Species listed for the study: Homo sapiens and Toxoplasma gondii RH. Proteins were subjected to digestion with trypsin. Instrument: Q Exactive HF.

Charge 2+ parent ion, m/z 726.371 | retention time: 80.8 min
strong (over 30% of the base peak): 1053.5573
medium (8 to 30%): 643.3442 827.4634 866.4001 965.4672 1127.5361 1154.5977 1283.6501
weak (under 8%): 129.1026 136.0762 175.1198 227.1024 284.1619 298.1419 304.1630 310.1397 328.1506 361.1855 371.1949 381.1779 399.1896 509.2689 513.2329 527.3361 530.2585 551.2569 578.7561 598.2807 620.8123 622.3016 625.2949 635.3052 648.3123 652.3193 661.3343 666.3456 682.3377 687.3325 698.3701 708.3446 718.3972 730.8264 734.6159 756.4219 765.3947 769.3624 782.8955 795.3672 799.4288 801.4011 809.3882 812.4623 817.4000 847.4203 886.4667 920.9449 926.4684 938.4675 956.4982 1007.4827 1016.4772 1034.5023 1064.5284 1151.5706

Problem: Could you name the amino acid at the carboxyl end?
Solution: R (arginine).

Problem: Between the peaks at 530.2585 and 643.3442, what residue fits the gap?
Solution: The peaks are 113.0857 apart, matching leucine or isoleucine (L/I) with residue mass 113.0841.

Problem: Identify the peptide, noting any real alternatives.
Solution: APETPEAILPEER
Match confidence: firm, 99%

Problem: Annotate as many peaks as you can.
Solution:
- y1, 175.1198
- PE internal, 227.1024
- b3, 298.1419
- y2, 304.1630
- PET-H2O internal, 310.1397
- PET internal, 328.1506
- a4, 371.1949
- b4-H2O, 381.1779
- b4, 399.1896
- y4-NH3, 513.2329
- y4, 530.2585
- b6, 625.2949
- y5, 643.3442
- y12-NH3 2+, 682.3377
- y6, 756.4219
- y7, 827.4634
- y8, 956.4982
- y9, 1053.5573
- y10, 1154.5977
- y11, 1283.6501
Probable co-eluting peptide: TTPSVVAFTADGER (2+, m/z 725.87): y3 361.1855, y7 795.3672, y8 866.4001, y9 965.4672, y11 1151.5706